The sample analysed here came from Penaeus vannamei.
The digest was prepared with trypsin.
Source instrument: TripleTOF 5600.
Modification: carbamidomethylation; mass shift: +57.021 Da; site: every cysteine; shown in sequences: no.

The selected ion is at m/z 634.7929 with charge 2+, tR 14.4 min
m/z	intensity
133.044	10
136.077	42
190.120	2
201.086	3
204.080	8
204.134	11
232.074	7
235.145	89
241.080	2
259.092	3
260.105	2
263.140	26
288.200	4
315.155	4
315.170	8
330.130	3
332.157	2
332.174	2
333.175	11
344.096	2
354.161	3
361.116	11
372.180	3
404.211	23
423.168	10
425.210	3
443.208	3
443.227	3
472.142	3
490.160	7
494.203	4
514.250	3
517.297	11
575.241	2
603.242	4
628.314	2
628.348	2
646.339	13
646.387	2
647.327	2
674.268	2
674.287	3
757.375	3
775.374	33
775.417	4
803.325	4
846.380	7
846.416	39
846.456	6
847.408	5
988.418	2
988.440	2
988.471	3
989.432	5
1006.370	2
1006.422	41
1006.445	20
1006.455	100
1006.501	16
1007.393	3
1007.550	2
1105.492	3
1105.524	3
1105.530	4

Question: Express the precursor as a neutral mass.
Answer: Result 1267.571 Da; calc: (m/z − 1.00728) × 2.

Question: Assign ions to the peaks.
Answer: 133.044 = Imm-C(cam); 136.077 = Imm-Y; 201.086 = int AE; 204.080 = int CA-CO; 204.134 = y2+; 232.074 = int CA; 235.145 = a2+; 241.080 = int EE-H2O; 259.092 = int EE; 260.105 = int VC; 263.140 = b2+; 315.155 = y6-NH3++; 315.170 = y3-H2O+; 330.130 = int AEE; 333.175 = y3+; 361.116 = int CAE; 404.211 = y4+; 423.168 = b3+; 490.160 = int CAEE; 494.203 = b4+; 517.297 = y5+; 646.339 = y6+; 757.375 = y7-H2O+; 775.374 = y7+; 846.416 = y8+; 988.440 = y9-H2O+; 989.432 = y9-NH3+; 1006.455 = y9+; 1105.524 = y10+

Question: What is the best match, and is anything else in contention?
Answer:
* YVCAEELAEGK: 99%

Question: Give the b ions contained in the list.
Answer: b2, b3 and b4.